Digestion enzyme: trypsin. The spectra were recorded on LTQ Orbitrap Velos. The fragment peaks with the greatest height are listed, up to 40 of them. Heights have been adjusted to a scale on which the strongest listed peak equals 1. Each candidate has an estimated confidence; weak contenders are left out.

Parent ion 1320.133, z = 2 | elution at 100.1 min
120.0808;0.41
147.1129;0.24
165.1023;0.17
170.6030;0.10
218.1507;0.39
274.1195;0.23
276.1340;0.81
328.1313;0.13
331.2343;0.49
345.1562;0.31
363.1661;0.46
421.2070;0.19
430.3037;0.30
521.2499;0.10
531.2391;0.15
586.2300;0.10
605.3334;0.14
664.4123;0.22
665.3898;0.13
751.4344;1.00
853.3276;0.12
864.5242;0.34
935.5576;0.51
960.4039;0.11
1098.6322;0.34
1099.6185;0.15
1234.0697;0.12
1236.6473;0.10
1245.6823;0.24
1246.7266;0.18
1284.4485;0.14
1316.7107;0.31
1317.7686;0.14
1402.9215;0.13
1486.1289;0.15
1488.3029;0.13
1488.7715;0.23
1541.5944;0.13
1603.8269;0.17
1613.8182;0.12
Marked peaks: 120.0808 imm(F), 147.1129 y1, 218.1507 y2, 274.1195 int(SW), 276.1340 b2, 331.2343 y3, 345.1562 b3-H2O, 363.1661 b3, 421.2070 int(SSFV), 430.3037 y4, 531.2391 b4-H2O, 664.4123 y6, 751.4344 y7, 864.5242 y8, 935.5576 y9, 1098.6322 y10, 1245.6823 y11, 1316.7107 y12, 1488.7715 y14
Interpretation: FQSWTNNGTN[Deamidated]GDAFYAISSFVIAK
P(correct): 50%
Runners-up: FQSWTNNGTNGDAFYAISSFVIAK via the M+1 peak, 30%; FQSWTNN[Deamidated]GTNGDAFYAISSFVIAK, 10%
The extra dalton could be deamidation or an isotope peak.
Measured neutral mass: 2638.251 Da